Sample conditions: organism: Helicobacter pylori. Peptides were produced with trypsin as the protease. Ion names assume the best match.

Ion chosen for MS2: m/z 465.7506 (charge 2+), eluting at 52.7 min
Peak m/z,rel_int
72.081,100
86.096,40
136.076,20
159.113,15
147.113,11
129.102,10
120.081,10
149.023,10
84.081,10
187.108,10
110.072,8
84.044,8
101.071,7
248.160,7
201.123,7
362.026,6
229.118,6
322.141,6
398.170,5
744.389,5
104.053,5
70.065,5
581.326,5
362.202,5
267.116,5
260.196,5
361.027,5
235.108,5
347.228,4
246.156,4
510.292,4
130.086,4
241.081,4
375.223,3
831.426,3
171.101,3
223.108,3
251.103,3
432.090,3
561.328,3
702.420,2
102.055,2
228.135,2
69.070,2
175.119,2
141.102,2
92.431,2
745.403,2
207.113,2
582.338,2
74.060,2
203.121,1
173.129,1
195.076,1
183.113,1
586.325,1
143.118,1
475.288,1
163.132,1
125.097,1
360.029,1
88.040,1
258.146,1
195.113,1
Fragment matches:
- y1, 147.113
- y2, 248.160
- y3, 347.228
- y4, 510.292
- y5, 581.326
- y6, 744.389
- y7, 831.426
- b2, 187.108
- y1-H2O, 129.102
- y1-NH3, 130.086
- a2, 159.113
- internal VT-CO, 173.129
- internal VT-H2O, 183.113
- internal VT, 201.123
- internal YA-CO, 207.113
- internal SY-CO, 223.108
- internal YA, 235.108
- internal SY, 251.103
- internal SYA, 322.141
- internal YAY, 398.170
- immonium V, 72.081
- immonium T, 74.060
- immonium K-NH3, 84.081
- immonium Y, 136.076
Interpretation: VSYAYVTK
How sure: high, 99%
Mods: none
Elemental formula: C44H67N9O13
Backbone bonds with an ion: 7 of 7
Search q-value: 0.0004
Order taken from the database: none